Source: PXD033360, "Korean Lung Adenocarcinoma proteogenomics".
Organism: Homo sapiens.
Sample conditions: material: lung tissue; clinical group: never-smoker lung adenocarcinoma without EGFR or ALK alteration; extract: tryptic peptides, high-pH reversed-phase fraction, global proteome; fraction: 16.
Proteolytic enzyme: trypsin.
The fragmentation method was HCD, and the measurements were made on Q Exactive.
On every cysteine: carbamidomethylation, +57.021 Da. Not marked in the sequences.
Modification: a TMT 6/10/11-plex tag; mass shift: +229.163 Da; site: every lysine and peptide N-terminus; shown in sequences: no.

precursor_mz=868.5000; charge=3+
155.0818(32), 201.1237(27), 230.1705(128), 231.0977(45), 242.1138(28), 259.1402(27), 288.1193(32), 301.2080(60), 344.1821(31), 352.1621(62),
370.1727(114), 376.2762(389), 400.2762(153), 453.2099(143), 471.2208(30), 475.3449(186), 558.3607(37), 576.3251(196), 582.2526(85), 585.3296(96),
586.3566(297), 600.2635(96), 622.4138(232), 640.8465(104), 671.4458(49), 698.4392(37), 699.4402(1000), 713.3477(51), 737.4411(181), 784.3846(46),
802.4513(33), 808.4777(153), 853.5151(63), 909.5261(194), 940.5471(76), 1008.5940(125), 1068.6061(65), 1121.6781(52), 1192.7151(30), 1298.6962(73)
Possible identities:
* AVWLPGSQTELAIVTADFVK | near certain
Formula: C116[13C]8H197N25[15N]2O33
Intensity explained: 82%
Protein: E3 ubiquitin-protein ligase UBR4 (UBR4, Q5T4S7)
Residues: 2005-2024
Neutral mass: 2602.478 Da
Residues whose order the peaks leave open: P5-G6, T9-E10
Peak annotations:
155.0818: int PG
201.1237: int VT
230.1705: intact tag
231.0977: int TE
242.1138: int PGS
288.1193: int TAD
301.2080: b1
344.1821: int TEL
370.1727: int PGSQ
376.2762: y1
400.2762: b2
471.2208: int PGSQT
475.3449: y2
558.3607: a3
586.3566: b3
600.2635: int PGSQTE
622.4138: y3
671.4458: a4
699.4402: b4
737.4411: y4
808.4777: y5
853.5151: b6
909.5261: y6
940.5471: b7
1008.5940: y7
1068.6061: b8
1121.6781: y8
1192.7151: y9
1298.6962: b10